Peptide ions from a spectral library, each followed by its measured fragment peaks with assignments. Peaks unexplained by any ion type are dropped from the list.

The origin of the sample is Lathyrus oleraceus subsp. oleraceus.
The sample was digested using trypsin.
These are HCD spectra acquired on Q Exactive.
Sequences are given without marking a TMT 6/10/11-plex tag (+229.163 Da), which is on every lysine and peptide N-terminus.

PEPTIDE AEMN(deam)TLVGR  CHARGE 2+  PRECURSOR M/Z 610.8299
(112.087, 10) immonium R-NH3,
(158.092, 18) y1-NH3,
(175.119, 42) y1,
(187.144, 11) internal TL-CO,
(215.114, 17) y2-NH3,
(215.139, 18) internal TL,
(230.170, 55) tag ion,
(232.140, 11) y2,
(273.212, 13) a1,
(301.207, 16) b1,
(314.182, 14) y3-NH3,
(331.209, 5) y3,
(402.254, 10) a2,
(430.250, 42) b2,
(444.293, 7) y4,
(545.340, 100) y5,
(561.290, 17) b3,
(660.367, 16) y6,
(676.317, 44) b4,
(759.352, 10) b5-H2O,
(777.364, 33) b5,
(791.406, 7) y7,
(862.453, 5) a6,
(890.450, 10) b6
Estimated probability: 99%

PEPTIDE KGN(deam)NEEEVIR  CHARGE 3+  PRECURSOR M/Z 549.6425
(112.087, 6) immonium R-NH3,
(158.092, 15) y1-NH3,
(175.119, 57) y1,
(230.170, 44) tag ion,
(241.082, 7) internal EE-H2O,
(244.092, 10) internal NE,
(259.092, 10) internal EE,
(271.176, 10) y2-NH3,
(288.202, 6) y2,
(373.135, 7) internal NEE,
(380.241, 100) b3++,
(387.271, 10) y3,
(501.784, 14) b5++,
(502.178, 10) internal NEEE,
(516.314, 9) y4,
(566.305, 22) b6++,
(630.827, 22) b7++,
(645.356, 7) y5,
(871.417, 9) y7-NH3,
(888.442, 36) y7
Estimated probability: 99%